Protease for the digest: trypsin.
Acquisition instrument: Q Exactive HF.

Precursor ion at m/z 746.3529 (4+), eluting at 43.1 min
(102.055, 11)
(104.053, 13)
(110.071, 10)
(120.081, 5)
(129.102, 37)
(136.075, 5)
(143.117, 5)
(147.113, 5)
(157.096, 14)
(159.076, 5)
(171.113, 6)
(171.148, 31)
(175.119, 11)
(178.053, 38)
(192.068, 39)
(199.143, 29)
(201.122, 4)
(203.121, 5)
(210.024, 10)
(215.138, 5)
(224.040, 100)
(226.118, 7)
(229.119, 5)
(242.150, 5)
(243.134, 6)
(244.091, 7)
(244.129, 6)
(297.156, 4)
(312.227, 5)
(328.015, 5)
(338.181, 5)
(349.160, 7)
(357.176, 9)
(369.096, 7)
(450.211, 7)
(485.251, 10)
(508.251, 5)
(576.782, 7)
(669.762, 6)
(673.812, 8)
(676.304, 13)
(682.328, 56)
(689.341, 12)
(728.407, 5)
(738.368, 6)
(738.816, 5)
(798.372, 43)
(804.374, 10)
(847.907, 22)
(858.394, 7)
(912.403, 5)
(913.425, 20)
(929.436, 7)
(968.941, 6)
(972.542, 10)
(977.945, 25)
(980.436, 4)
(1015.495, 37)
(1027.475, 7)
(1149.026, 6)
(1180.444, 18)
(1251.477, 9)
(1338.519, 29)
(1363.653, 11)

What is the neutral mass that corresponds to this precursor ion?
Multiplying (m/z − 1.00728) by 4 gives a neutral mass of 2981.382 Da.

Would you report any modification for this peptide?
The answer is no.

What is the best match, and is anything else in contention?
VVIENMGDAVEMVTMPNHPNKPEMGSR 99%

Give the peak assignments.
175.119  y1
450.211  y4
676.304  y6
1015.495  y9
508.251  y9²⁺
576.782  y10²⁺
1363.653  y12
682.328  y12²⁺
798.372  y14²⁺
847.907  y15²⁺
913.425  y16²⁺
977.945  y17²⁺
1027.475  y18²⁺
1149.026  y21²⁺
199.143  b2
312.227  b3
858.394  b8
929.436  b9
673.812  y12-NH3²⁺
968.941  y17-H2O²⁺
912.403  b9-NH3
171.148  a2
143.117  internal AV-CO
171.113  internal AV
201.122  internal VT
215.138  internal IE-CO
229.119  internal VE
243.134  internal IE
244.091  internal EN
349.160  internal PNH
357.176  internal IEN
102.055  Imm-E
104.053  Imm-M
110.071  Imm-H

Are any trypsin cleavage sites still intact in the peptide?
None were missed.